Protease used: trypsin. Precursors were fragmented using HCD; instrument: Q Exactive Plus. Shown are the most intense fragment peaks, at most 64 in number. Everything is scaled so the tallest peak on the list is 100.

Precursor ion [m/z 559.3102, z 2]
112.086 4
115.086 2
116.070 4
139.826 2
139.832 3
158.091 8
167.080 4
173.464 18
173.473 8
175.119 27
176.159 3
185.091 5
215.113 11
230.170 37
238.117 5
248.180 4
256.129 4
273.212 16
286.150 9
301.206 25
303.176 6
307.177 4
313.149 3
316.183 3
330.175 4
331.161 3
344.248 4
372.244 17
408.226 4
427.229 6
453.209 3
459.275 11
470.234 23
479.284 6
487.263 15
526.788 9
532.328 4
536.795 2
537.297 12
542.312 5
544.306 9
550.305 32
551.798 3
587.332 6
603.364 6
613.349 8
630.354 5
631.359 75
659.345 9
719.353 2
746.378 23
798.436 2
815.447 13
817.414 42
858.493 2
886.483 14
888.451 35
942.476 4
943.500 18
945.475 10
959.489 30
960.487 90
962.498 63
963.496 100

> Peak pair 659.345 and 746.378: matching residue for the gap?
Between the peaks lies a gap of 87.033, matching serine (S), for which the residue mass is 87.032.

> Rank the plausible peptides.
  (+229.16)-AASTAPSAGR | 0.99

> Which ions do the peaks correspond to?
imm R-NH3: 112.086
y(1)-NH3: 158.091
PS-H2O internal: 167.080
y(1): 175.119
PS internal: 185.091
y(2)-NH3: 215.113
tag ion: 230.170
APS-H2O internal: 238.117
APS internal: 256.129
a(1): 273.212
y(3)-NH3: 286.150
b(1): 301.206
y(3): 303.176
PSAG internal: 313.149
y(7)++: 330.175
ASTA internal: 331.161
a(2): 344.248
b(2): 372.244
b(3): 459.275
y(5)-NH3: 470.234
y(5): 487.263
b(4)-H2O: 542.312
p-H2O++: 550.305
a(5): 603.364
b(5)-H2O: 613.349
b(5): 631.359
y(7): 659.345
y(8): 746.378
b(7): 815.447
y(9): 817.414
b(8): 886.483
b(9): 943.500

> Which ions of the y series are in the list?
y1, y3, y5, y7, y8 and y9.

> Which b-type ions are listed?
b1, b2, b3, b5, b7, b8 and b9.